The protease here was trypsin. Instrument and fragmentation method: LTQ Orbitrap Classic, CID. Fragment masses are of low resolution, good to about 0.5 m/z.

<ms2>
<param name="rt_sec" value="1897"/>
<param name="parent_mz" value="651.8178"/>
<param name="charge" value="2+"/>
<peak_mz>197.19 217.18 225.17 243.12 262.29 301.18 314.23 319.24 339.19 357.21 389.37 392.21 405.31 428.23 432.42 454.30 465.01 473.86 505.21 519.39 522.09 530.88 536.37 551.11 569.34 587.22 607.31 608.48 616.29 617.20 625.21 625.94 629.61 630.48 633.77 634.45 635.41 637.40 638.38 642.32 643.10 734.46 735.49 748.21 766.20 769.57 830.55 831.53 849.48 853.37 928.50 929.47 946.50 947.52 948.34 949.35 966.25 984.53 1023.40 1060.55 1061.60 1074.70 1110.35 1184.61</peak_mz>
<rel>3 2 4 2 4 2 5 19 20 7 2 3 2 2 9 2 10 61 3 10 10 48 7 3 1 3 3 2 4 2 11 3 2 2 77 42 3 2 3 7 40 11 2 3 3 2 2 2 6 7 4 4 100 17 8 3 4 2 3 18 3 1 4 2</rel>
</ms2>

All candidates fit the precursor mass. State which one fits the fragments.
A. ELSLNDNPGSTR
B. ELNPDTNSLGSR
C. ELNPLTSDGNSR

B. Matched b and y ions per candidate: 4 for A, 17 for B and 11 for C.

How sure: confident, 99%
Annotation:
b(2)-H2O+ 225.17
b(2)+ 243.12
y(2)+ 262.29
y(3)+ 319.24
b(3)-H2O+ 339.19
b(3)+ 357.21
y(4)+ 432.42
b(4)+ 454.30
y(9)-H2O++ 465.01
y(9)++ 473.86
y(5)+ 519.39
y(10)-H2O++ 522.09
y(10)++ 530.88
b(5)+ 569.34
y(6)-NH3+ 616.29
y(6)-NH3+ 13C 617.20
p-H2O++ 643.10
y(7)+ 734.46
y(7)+ 13C 735.49
y(8)-H2O+ 831.53
y(8)+ 849.48
b(8)-H2O+ 853.37
y(9)-H2O+ 928.50
y(9)-NH3+ 929.47
y(9)+ 946.50
y(9)+ 13C 947.52
b(9)+ 984.53
y(10)+ 1060.55
y(10)+ 13C 1061.60